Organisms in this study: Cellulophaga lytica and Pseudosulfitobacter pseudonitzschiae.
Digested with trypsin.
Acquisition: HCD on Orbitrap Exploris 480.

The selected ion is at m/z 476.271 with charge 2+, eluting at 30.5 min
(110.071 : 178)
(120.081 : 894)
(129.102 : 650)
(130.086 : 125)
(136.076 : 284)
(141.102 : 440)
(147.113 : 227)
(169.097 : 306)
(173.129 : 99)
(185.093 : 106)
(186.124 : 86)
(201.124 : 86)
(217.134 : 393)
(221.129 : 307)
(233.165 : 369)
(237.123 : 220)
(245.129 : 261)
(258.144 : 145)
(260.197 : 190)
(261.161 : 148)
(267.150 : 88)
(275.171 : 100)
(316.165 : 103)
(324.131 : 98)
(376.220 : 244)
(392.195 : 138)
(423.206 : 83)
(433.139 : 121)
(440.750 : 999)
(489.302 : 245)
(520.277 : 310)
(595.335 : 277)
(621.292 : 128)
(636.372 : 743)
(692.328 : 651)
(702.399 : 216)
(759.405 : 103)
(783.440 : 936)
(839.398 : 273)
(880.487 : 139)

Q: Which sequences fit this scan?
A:
* APFFLTQK - very high, 99%

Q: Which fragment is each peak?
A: 147.11 is y1 +K | 275.17 is y2 +Q | 376.22 is y3 +T | 489.30 is y4 +L | 636.37 is y5 +F | 783.44 is y6 +F | 880.49 is y7 +P | 440.75 is y7++ | 169.10 is b2 +AP | 316.17 is b3 +F | 129.10 is y1-H2O | 130.09 is y1-NH3 | 258.14 is y2-NH3 | 141.10 is a2 | 217.13 is int. PF-CO | 233.17 is int. FL-CO | 245.13 is int. PF | 261.16 is int. FL | 392.20 is int. PFF | 120.08 is Imm-F

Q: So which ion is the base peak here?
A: The ion at m/z 440.750 is y7++, corresponding to the last 7 residues (PFFLTQK), charge 2+.

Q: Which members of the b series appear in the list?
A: b2 and b3.

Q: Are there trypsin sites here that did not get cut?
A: Zero.